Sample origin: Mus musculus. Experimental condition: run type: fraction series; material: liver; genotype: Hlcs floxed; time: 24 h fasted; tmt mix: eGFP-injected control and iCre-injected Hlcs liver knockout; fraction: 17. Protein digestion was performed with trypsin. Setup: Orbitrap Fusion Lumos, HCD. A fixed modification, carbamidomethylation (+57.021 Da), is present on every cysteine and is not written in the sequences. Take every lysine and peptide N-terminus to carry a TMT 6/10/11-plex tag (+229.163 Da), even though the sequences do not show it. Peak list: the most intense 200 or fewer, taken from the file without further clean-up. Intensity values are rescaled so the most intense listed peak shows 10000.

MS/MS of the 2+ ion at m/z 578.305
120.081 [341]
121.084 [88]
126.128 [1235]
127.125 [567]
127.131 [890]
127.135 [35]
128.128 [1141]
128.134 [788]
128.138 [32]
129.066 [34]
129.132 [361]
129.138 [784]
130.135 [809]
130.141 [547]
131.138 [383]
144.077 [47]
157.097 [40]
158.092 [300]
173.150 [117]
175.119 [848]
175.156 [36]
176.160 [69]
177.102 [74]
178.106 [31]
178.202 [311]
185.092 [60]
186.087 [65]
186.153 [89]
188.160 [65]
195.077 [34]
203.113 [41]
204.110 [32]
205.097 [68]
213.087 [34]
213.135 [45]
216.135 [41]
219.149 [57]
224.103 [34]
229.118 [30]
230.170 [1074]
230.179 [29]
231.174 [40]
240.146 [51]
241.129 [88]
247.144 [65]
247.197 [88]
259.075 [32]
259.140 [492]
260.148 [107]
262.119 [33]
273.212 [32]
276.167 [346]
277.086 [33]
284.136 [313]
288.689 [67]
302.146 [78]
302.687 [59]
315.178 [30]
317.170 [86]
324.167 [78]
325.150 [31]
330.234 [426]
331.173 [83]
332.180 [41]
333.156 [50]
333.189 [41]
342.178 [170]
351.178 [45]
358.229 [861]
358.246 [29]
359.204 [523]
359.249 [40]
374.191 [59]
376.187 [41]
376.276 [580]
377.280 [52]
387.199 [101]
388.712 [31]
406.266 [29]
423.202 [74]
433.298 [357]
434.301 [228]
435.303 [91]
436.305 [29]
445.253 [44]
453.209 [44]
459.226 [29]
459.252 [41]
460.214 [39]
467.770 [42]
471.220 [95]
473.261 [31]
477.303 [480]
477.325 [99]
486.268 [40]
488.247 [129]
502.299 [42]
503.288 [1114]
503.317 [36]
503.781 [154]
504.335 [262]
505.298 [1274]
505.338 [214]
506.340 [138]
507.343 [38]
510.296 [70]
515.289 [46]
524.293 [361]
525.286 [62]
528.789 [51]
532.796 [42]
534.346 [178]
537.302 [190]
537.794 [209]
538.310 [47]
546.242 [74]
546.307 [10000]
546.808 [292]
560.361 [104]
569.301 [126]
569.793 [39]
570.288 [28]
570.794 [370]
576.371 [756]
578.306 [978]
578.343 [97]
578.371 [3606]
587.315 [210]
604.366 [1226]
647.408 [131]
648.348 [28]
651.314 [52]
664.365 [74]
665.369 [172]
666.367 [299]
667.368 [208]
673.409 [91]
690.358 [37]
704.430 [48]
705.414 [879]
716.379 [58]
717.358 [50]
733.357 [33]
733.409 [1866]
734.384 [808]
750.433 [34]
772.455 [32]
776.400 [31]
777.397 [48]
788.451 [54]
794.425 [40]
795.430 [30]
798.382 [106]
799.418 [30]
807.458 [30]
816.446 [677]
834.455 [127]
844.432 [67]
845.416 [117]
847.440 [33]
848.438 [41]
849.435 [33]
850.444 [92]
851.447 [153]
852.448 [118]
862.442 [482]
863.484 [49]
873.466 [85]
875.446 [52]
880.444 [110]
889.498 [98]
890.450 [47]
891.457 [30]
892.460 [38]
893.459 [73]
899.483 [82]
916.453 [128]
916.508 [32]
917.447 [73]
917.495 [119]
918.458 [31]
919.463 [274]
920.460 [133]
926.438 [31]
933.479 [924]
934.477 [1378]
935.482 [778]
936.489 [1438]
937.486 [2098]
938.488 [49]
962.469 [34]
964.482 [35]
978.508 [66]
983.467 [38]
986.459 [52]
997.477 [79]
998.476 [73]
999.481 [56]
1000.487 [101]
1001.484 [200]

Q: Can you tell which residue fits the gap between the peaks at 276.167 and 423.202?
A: Here the gap is 147.035, a match for methionine (M) with oxidation with its residue mass of 147.035.

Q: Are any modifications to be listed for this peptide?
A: Yes, this peptide carries oxidation on M5.

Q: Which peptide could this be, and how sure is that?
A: QFVEM[Oxidation]TR
Estimated confidence: 99%
Close rivals: n/a

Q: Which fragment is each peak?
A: 120.081: immonium F; 121.084: immonium F isotope; 126.128: reporter ion; 127.125: reporter ion; 127.131: reporter ion; 127.135: reporter ion; 128.128: reporter ion; 128.134: reporter ion; 128.138: reporter ion; 129.132: reporter ion; 129.138: reporter ion; 130.135: reporter ion; 130.141: reporter ion; 131.138: reporter ion; 158.092: y1-NH3; 175.119: y1; 230.170: intact tag; 231.174: intact tag isotope; 259.140: y2-NH3; 276.167: y2; 330.234: a1; 358.229: b1; 359.204: y3-CH4SO; 376.187: int(FVE); 423.202: y3; 477.303: a2; 488.247: y4-CH4SO; 505.298: b2; 546.307: p-CH4SO²⁺; 546.808: p-CH4SO²⁺ isotope; 569.301: p-H2O²⁺; 569.793: p-NH3²⁺; 576.371: a3; 578.306: p²⁺; 587.315: y5-CH4SO; 604.366: b3; 651.314: y5; 705.414: a4; 716.379: b4-NH3; 733.409: b4; 734.384: y6-CH4SO; 798.382: y6; 816.446: b5-CH4SO; 852.448: a5; 862.442: b5-H2O; 880.444: b5; 917.495: b6-CH4SO

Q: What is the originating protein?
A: Coatomer subunit delta (Arcn1, Q5XJY5), residues 20 to 26.